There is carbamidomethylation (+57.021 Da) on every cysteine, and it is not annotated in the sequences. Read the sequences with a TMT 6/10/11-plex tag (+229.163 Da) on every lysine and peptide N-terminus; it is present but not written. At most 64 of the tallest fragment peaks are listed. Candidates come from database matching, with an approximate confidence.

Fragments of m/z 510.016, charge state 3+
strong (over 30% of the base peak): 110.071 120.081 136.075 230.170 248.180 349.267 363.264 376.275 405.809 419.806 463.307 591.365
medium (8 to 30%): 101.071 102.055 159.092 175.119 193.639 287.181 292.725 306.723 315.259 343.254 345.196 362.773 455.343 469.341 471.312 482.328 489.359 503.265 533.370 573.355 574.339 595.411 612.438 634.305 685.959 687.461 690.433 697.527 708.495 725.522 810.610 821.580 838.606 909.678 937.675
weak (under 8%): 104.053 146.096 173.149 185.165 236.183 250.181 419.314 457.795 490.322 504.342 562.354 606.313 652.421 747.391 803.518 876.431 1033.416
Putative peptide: RLLLLVQSK
Conf.: 99%
Runners-up: n/a
Calculated mass: 1527.0278 Da
Intensity explained: 54%
Bonds covered: 8 of 8
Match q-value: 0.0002
Organism: Mus musculus
Measured neutral mass: 1527.026 Da
Peak annotations: [(376.275, "y1"), (463.307, "y2"), (591.365, "y3"), (690.433, "y4"), (803.518, "y5"), (193.639, "b1²⁺"), (250.181, "b2²⁺"), (612.438, "b3"), (306.723, "b3²⁺"), (725.522, "b4"), (363.264, "b4²⁺"), (838.606, "b5"), (419.806, "b5²⁺"), (937.675, "b6"), (469.341, "b6²⁺"), (533.370, "b7²⁺"), (573.355, "y3-H2O"), (574.339, "y3-NH3"), (287.181, "y3-H2O²⁺"), (482.328, "b2-NH3"), (595.411, "b3-NH3"), (708.495, "b4-NH3"), (821.580, "b5-NH3"), (697.527, "a4"), (810.610, "a5"), (909.678, "a6"), (504.342, "prec-NH3³⁺"), (101.071, "immonium Q"), (230.170, "whole tag")]
Another precursor seems to contribute: DSAMLEYLK (3+), giving y2 489.359, b3 503.265, b4 634.305, y3 652.421, b5 747.391, b6 876.431

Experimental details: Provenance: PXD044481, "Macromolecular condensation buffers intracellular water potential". Taxon: Mus musculus. Sample details: material: primary lung fibroblasts; tmt channels: control, hypoosmotic, hyperosmotic, low temperature, high temperature (duplicates) mixed in one run. Protein cleavage by trypsin. Mass spectrometer Q Exactive, fragmentation HCD.